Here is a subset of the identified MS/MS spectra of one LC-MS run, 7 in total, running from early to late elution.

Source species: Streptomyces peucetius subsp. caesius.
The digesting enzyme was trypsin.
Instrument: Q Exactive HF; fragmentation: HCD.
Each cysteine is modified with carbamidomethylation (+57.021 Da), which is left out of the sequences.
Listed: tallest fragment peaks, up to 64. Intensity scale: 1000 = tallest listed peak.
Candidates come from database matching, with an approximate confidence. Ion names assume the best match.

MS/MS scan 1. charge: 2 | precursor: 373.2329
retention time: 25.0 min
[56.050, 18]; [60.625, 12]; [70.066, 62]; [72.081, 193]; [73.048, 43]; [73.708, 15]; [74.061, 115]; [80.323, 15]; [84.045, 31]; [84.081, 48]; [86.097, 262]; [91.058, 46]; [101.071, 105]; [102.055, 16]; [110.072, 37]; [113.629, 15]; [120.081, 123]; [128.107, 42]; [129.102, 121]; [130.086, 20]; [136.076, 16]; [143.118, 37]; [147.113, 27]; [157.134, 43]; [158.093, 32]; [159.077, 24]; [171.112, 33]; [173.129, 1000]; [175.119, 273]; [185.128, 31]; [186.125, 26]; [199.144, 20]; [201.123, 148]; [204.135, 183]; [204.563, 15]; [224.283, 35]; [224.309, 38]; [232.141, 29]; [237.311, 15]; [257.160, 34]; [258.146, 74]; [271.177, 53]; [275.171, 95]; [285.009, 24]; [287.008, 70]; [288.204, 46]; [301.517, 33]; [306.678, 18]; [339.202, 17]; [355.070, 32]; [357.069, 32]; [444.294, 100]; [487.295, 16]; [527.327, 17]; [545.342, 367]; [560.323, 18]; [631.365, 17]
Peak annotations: 175.12 y(1) | 288.20 y(2) | 444.29 y(4) | 545.34 y(5) | 201.12 b(2) | 158.09 y(1)-NH3 | 271.18 y(2)-NH3 | 527.33 y(5)-H2O | 74.06 a(1) | 173.13 a(2) | 159.08 internal-TG | 258.15 internal-VTG | 72.08 immonium V | 86.10 immonium L/I
Candidates, best first:
- TVTGVIR, 85%
- something else, 15%
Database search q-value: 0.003 | From protein: thioredoxin-dependent peroxiredoxin (bcp, A0ABY6I8L9) | Location: 116-122 | Neutral mass: 744.451 Da

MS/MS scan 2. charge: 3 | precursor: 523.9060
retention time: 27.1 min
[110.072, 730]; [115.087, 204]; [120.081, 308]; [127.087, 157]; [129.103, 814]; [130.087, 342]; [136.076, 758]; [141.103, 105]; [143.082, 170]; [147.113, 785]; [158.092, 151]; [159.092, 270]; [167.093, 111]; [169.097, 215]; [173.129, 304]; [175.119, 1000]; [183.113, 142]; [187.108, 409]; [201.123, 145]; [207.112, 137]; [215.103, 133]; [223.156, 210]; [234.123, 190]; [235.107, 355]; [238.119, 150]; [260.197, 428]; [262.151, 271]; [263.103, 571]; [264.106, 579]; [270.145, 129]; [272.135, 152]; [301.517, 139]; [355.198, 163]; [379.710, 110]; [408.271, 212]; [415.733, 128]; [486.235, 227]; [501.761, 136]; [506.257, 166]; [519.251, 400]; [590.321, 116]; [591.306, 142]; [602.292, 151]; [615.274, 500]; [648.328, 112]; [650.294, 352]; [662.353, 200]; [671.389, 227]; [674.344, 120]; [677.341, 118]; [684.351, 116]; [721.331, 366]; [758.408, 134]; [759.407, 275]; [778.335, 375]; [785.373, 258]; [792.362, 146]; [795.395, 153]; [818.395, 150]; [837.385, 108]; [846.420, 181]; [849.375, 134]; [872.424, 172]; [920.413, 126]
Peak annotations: 175.12 y(1) | 519.25 y(4) | 650.29 y(5) | 721.33 y(6) | 792.36 y(7) | 272.14 b(2) | 486.24 b(4) | 615.27 b(5) | 778.34 b(6) | 849.38 b(7) | 920.41 b(8) | 158.09 y(1)-NH3 | 235.11 b(4)-NH3^2 | 136.08 immonium Y
Candidates, best first:
- RDVDEYAAMSQER, 99%
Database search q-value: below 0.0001 | From protein: Acetyl-CoA C-acetyltransferase (OGH68_32580, A0ABY6IFC6) | Location: 166-178 | Neutral mass: 1568.696 Da

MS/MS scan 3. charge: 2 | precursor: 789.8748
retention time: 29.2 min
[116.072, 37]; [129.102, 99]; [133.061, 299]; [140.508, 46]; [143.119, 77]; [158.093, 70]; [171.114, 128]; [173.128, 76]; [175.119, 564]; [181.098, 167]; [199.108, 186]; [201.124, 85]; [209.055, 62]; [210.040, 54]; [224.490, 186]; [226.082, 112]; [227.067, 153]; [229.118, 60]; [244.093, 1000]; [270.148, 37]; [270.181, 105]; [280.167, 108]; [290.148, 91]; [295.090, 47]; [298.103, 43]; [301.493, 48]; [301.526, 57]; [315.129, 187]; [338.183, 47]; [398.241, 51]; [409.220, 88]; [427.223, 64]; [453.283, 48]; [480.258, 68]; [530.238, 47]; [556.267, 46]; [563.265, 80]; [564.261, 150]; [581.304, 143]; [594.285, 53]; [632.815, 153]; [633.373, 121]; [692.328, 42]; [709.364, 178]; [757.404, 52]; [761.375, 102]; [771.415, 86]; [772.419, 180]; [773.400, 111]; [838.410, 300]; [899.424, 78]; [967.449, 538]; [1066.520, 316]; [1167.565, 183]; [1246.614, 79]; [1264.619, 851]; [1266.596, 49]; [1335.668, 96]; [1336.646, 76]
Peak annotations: 175.12 y(1) | 338.18 y(2) | 409.22 y(3) | 480.26 y(4) | 581.30 y(5) | 709.36 y(6) | 838.41 y(7) | 967.45 y(8) | 1066.52 y(9) | 1167.57 y(10) | 1264.62 y(11) | 632.82 y(11)^2 | 1335.67 y(12) | 244.09 b(2) | 315.13 b(3) | 158.09 y(1)-NH3 | 1246.61 y(11)-H2O | 226.08 b(2)-H2O | 227.07 b(2)-NH3 | 298.10 b(3)-NH3 | 594.29 b(6)-H2O | 171.11 internal-PT-CO | 173.13 internal-TV-CO | 181.10 internal-PT-H2O | 199.11 internal-PT | 201.12 internal-TV | 229.12 internal-VE | 270.15 internal-APT
Candidates, best first:
- DQAPTVEEQTAAYR, 99%
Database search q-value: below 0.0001 | Neutral mass: 1577.735 Da

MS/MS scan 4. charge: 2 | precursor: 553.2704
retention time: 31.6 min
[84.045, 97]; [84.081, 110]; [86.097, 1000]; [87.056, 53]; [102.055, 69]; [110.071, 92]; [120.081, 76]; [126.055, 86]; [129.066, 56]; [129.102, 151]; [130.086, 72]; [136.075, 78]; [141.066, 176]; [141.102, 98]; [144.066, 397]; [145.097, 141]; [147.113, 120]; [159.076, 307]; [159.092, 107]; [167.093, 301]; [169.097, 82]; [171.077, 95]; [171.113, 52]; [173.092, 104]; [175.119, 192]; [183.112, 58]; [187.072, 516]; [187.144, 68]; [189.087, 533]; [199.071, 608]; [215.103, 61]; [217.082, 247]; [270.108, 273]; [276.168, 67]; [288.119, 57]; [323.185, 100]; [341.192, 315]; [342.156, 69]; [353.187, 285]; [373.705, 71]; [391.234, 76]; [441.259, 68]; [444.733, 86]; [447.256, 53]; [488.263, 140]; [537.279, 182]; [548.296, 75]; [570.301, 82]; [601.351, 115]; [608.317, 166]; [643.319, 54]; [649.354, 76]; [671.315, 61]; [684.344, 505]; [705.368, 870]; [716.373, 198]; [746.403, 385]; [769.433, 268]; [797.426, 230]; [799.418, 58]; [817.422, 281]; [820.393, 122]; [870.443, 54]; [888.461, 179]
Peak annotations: 175.12 y(1) | 537.28 y(5) | 608.32 y(6) | 705.37 y(7) | 353.19 y(7)^2 | 820.39 y(8) | 187.07 b(2) | 159.08 a(2) | 84.05 immonium E-H2O | 102.06 immonium E | 120.08 immonium F
Candidates, best first:
- GEVDPAGFASR, 99%
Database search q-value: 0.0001 | From protein: Dihydroorotase (pyrC, A0ABY6I269) | Location: 386-396 | Neutral mass: 1104.526 Da

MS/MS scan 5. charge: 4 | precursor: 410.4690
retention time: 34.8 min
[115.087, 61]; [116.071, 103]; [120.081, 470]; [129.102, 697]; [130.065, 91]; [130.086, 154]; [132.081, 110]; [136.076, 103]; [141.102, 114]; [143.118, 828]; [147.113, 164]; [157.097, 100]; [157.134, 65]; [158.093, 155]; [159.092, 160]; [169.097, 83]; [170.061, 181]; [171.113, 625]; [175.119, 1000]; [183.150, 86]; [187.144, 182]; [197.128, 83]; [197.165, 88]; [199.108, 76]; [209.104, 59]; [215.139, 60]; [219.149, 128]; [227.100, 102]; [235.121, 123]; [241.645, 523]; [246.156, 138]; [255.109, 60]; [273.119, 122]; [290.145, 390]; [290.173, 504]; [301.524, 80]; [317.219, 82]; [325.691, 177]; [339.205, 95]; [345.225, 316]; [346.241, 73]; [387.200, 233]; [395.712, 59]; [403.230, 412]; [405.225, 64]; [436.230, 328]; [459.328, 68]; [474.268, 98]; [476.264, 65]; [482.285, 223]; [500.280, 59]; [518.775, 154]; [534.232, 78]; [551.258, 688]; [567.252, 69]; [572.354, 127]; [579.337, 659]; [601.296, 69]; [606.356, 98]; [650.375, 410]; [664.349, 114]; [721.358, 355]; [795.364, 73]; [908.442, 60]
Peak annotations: 175.12 y(1) | 290.15 y(2) | 403.23 y(3) | 474.27 y(4) | 518.78 b(9)^2 | 158.09 y(1)-NH3 | 273.12 y(2)-NH3 | 395.71 b(7)-H2O^2
Candidates, best first:
- KLIDNHSLDEAIDR, 90%
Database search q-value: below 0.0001 | From protein: ATP-dependent zinc metalloprotease FtsH (ftsH, A0ABY6I9C2) | Location: 397-410 | Neutral mass: 1637.847 Da

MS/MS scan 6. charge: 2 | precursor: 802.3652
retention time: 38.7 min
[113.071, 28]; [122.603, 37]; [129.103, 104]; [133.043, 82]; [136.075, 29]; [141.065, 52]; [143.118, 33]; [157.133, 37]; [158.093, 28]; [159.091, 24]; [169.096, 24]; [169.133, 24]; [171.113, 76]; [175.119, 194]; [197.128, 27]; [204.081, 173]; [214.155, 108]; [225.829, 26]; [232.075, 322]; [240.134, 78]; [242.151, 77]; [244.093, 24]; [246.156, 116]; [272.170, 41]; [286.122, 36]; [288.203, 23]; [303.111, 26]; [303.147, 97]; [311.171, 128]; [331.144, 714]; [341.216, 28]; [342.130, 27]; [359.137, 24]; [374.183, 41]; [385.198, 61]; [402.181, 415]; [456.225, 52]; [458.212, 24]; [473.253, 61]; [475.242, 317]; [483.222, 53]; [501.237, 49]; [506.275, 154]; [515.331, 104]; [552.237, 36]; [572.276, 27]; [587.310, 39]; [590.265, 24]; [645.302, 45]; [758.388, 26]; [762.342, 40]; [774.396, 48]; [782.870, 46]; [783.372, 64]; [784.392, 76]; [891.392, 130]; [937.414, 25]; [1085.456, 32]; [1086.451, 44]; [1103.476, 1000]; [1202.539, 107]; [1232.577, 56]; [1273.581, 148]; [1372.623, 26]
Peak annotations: 175.12 y(1) | 475.24 y(4) | 590.27 y(5) | 762.34 y(7) | 891.39 y(8) | 1103.48 y(10) | 552.24 y(10)^2 | 1202.54 y(11) | 1273.58 y(12) | 232.08 b(2) | 331.14 b(3) | 402.18 b(4) | 158.09 y(1)-NH3 | 458.21 y(4)-NH3 | 1085.46 y(10)-H2O | 1086.45 y(10)-NH3 | 133.04 a(1) | 204.08 a(2) | 303.15 a(3) | 374.18 a(4) | 143.12 internal-AV-CO | 169.13 internal-VP-CO | 171.11 internal-AV | 197.13 internal-VP | 242.15 internal-AVA | 244.09 internal-ADG | 341.22 internal-AVAV | 342.13 internal-PDE | 159.09 immonium W
Candidates, best first:
- CAVAVPDETADGGWR, 99%
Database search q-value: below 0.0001 | Neutral mass: 1602.716 Da

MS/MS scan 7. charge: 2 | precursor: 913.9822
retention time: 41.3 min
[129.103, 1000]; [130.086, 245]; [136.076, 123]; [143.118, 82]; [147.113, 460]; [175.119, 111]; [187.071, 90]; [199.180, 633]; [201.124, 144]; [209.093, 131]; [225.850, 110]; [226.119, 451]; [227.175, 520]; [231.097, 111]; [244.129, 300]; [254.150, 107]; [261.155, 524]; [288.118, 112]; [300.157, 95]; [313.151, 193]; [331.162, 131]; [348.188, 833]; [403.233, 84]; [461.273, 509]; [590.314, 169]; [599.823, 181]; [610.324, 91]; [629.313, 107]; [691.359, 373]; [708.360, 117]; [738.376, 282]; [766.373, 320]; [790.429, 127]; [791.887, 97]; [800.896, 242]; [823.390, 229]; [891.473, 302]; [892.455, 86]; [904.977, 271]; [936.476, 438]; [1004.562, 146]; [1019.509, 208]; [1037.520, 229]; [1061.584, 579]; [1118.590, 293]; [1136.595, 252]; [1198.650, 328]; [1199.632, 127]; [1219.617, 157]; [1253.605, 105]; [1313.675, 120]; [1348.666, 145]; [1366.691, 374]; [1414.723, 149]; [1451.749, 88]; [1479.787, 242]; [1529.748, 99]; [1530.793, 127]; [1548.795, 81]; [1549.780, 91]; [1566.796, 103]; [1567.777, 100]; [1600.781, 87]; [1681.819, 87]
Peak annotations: 147.11 y(1) | 261.16 y(2) | 348.19 y(3) | 461.27 y(4) | 590.31 y(5) | 691.36 y(6) | 790.43 y(7) | 891.47 y(8) | 1004.56 y(9) | 1061.58 y(10) | 1198.65 y(11) | 599.82 y(11)^2 | 1313.68 y(12) | 1414.72 y(13) | 1529.75 y(14) | 1600.78 y(15) | 800.90 y(15)^2 | 227.18 b(2) | 629.31 b(6) | 766.37 b(7) | 823.39 b(8) | 936.48 b(9) | 1037.52 b(10) | 1136.60 b(11) | 1366.69 b(13) | 1479.79 b(14) | 1566.80 b(15) | 129.10 y(1)-H2O | 130.09 y(1)-NH3 | 244.13 y(2)-NH3 | 331.16 y(3)-NH3 | 791.89 y(15)-H2O^2 | 1019.51 b(10)-H2O | 1118.59 b(11)-H2O | 1219.62 b(12)-H2O | 610.32 b(12)-H2O^2 | 1348.67 b(13)-H2O | 1548.80 b(15)-H2O | 199.18 a(2) | 738.38 a(7) | 904.98 prec-H2O^2 | 187.07 internal-AD | 201.12 internal-TV | 231.10 internal-TE | 288.12 internal-ADT | 300.16 internal-LAD
Candidates, best first:
- LLADTDHGLTVTELSNK, 99%
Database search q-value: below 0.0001 | From protein: Helix-turn-helix domain-containing protein (OGH68_13330, A0ABY6I9C6) | Location: 18-34 | Neutral mass: 1825.950 Da